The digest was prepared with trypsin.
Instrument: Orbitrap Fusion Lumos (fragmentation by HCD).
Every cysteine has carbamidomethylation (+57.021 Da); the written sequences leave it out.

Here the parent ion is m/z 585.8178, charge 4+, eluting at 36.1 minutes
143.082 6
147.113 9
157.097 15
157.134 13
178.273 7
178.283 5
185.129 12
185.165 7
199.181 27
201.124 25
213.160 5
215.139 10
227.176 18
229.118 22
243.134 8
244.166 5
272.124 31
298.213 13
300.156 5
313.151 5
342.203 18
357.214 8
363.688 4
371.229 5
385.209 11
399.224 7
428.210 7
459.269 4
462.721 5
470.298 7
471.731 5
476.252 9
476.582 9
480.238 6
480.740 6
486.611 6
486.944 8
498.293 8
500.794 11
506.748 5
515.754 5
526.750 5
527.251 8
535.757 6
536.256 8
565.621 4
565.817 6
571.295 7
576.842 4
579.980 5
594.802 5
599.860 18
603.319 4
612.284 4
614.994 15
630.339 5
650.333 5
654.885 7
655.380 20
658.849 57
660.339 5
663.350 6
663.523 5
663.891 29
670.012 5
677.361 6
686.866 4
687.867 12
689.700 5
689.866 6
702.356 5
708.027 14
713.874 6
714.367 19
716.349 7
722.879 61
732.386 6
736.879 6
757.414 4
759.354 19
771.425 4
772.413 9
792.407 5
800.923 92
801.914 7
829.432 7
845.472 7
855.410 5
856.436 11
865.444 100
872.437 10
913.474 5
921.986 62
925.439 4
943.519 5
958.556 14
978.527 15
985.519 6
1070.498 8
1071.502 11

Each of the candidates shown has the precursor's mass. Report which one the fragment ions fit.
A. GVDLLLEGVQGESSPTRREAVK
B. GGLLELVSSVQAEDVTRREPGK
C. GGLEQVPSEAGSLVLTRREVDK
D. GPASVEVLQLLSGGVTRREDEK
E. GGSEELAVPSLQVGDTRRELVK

Candidate A: GVDLLLEGVQGESSPTRREAVK. Matching the b and y ions to the spectrum gives 15 for A, 1 for B, 1 for C, 2 for D and 1 for E.

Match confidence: 99%
Peak labels: 147.113 is y1; 565.817 is y10(2+); 630.339 is y11(2+); 658.849 is y12(2+); 722.879 is y13(2+); 772.413 is y14(2+); 800.923 is y15(2+); 865.444 is y16(2+); 921.986 is y17(2+); 614.994 is y17(3+); 978.527 is y18(2+); 157.097 is b2; 272.124 is b3; 385.209 is b4; 498.293 is b5; 650.333 is y12-NH3(2+); 713.874 is y13-H2O(2+); 714.367 is y13-NH3(2+); 792.407 is y15-NH3(2+); 856.436 is y16-H2O(2+); 913.474 is y17-NH3(2+); 357.214 is a4; 470.298 is a5; 199.181 is internal-LL-CO; 201.124 is internal-DL-CO; 215.139 is internal-LE-CO; 227.176 is internal-LL; 229.118 is internal-DL; 243.134 is internal-LE; 300.156 is internal-LEG; 342.203 is internal-DLL; 399.224 is internal-LEGV